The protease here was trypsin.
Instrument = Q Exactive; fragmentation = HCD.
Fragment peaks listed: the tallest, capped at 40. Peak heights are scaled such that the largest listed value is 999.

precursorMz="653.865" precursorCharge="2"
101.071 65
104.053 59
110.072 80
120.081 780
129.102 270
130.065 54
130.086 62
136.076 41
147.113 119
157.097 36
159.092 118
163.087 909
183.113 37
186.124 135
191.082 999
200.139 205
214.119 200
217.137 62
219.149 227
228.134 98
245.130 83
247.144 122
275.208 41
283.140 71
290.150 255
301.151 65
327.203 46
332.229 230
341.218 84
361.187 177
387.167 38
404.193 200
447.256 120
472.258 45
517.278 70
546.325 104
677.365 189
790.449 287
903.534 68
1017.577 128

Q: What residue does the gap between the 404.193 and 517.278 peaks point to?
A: The peaks are 113.085 apart, matching leucine or isoleucine (L/I) with residue mass 113.084.

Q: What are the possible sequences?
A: [Carbamyl]-FVNILMVDGKK (prob. 0.90)

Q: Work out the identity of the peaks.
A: 147.113: y_1; 275.208: y_2; 332.229: y_3; 447.256: y_4; 546.325: y_5; 677.365: y_6; 790.449: y_7; 903.534: y_8; 1017.577: y_9; 191.082: b_1; 290.150: b_2; 404.193: b_3; 517.278: b_4; 129.102: y_1-18; 130.086: y_1-17; 387.167: b_3-17; 163.087: a_1; 186.124: internal GK; 200.139: internal NI-28; 214.119: internal VN; 217.137: internal LM-28; 228.134: internal NI; 245.130: internal LM; 301.151: internal DGK; 327.203: internal VNI; 341.218: internal NIL; 472.258: internal NILM; 104.053: Imm-M; 120.081: Imm-F

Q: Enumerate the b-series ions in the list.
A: b1, b2, b3 and b4.

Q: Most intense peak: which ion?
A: At m/z 191.082 the ion is b_1, which denotes the first residue (F), charge 1+.

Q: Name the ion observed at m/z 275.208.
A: Ion: y_2. m/z: 275.208. Corresponds to the last 2 residues (KK), charge 1+.